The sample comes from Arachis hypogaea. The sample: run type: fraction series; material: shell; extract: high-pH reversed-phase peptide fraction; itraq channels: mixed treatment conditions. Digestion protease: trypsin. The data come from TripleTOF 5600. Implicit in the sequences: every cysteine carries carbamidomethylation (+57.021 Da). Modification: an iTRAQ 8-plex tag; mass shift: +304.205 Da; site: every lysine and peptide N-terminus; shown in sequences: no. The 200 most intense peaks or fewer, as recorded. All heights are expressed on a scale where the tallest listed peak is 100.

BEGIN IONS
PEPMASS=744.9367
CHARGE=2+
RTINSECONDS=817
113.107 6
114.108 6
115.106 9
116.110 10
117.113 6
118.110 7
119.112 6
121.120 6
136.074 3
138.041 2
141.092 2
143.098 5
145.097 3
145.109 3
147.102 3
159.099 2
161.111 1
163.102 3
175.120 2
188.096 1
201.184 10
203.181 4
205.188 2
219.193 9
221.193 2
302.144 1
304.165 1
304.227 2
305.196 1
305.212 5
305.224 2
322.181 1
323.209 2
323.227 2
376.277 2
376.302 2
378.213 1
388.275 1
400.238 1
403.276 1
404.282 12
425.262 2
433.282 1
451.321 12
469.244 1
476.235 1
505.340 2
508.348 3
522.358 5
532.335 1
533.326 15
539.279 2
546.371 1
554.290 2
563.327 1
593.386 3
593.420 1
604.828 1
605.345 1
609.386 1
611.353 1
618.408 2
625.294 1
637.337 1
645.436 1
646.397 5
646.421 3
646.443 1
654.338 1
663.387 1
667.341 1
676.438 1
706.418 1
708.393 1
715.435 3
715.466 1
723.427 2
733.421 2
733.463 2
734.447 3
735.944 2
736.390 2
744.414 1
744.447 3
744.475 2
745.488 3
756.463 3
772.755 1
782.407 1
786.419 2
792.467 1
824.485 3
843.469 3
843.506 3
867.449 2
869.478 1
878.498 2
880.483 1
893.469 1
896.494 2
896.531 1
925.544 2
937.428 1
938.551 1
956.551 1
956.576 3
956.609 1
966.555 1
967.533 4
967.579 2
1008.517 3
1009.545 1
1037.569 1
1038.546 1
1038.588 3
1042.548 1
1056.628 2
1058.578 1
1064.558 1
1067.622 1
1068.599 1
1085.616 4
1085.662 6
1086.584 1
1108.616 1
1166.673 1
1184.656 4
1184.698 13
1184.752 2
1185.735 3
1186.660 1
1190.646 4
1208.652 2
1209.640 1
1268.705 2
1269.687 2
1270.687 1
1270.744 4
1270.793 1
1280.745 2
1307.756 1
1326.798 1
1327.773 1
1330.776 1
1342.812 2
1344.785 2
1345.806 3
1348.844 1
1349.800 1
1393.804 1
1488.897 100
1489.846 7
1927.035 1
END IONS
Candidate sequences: {"VEISYAAK": "almost certain, 99%"}
Formula: C54[13C]14H113N15[15N]2O19 | Monoisotopic mass: 1487.8809 Da | Share of listed intensity explained: 52% | Neutral mass: 1487.859 Da | Order not fixed by the main ion series: none
Ion assignments: 1488.897 is prec, 533.326 is b(2), 451.321 is y(1), 404.282 is b(1), 116.110 is reporter, 115.106 is reporter, 118.110 is reporter, 117.113 is reporter, 119.112 is reporter, 121.120 is reporter, 113.107 is reporter, 114.108 is reporter, 522.358 is y(2), 305.212 is intact tag, 646.397 is b(3), 967.533 is b(6), 1085.616 is y(7), 843.506 is y(5), 756.463 is y(4), 593.386 is y(3), 1038.588 is b(7), 715.435 is b(4)-H2O, 956.576 is y(6), 136.074 is immonium Y, 896.494 is b(5), 505.340 is a(2), 878.498 is b(5)-H2O, 618.408 is a(3), 735.944 is prec-H2O(2+), 1067.622 is y(7)-H2O, 938.551 is y(6)-H2O, 1068.599 is y(7)-NH3